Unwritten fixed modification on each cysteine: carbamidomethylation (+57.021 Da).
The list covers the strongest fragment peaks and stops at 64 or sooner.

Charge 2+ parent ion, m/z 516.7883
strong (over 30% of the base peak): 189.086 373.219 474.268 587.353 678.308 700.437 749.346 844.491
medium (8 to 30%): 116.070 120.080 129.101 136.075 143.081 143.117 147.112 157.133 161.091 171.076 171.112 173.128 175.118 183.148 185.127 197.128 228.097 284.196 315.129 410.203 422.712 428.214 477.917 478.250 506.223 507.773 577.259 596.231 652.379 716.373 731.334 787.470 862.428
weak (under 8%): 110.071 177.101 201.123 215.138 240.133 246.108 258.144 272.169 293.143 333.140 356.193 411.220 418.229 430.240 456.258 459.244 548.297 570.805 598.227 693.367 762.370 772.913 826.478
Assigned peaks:
- a2, 161.09
- b2-H2O, 171.08
- internal SL-CO, 173.13
- y1, 175.12
- b2, 189.09
- internal LT-H2O, 197.13
- internal SL, 201.12
- internal LT, 215.14
- b3-H2O, 228.10
- internal GSL-H2O, 240.13
- b3, 246.11
- internal GSL, 258.14
- b4-H2O, 315.13
- b4, 333.14
- y3-NH3, 356.19
- y3, 373.22
- b5-H2O, 428.21
- y4-H2O, 456.26
- y4, 474.27
- y5, 587.35
- y6, 700.44
- y7, 787.47
- y8-H2O, 826.48
- y8, 844.49
Ranking:
  STGSLLTPTR | high
Chemical formula: C43H77N13O16; Monoisotopic mass: 1031.5611 Da; Precursor mass error: +0.9 ppm; Share of listed intensity explained: 53%; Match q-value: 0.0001; Protein: Rho GTPase-activating protein 21 (ARHGAP21, Q5T5U3); Location: 1742-1751; Taxon: Homo sapiens; Neutral mass: 1031.562 Da

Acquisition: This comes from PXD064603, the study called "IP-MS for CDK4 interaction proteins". Species: Homo sapiens. The sample: strain: HEK-293T; material: cells; genotype: Flag-CDK4 overexpression; treatment: anti-Flag immunoprecipitation; time: 48 h after transfection; extract: Flag M2-agarose pull-down, SDS-PAGE. Peptides were generated by digestion with trypsin. Tandem mass spectra were obtained on Orbitrap Fusion Lumos by means of HCD fragmentation.